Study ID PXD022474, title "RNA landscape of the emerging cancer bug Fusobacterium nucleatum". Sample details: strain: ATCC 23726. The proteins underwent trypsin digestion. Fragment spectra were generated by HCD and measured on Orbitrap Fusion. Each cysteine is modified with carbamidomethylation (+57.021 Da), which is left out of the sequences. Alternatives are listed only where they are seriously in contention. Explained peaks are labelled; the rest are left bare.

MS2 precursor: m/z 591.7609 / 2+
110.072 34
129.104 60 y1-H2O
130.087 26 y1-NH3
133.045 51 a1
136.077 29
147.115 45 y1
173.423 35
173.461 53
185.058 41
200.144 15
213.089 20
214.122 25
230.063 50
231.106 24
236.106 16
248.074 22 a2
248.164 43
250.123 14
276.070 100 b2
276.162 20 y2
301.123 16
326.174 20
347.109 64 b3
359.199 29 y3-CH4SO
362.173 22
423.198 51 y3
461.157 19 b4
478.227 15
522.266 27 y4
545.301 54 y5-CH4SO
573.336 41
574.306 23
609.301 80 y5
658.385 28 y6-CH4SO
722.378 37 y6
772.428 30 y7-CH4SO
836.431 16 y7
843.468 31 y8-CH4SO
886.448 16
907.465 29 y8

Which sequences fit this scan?
CDANISVM[Oxidation]EK 0.99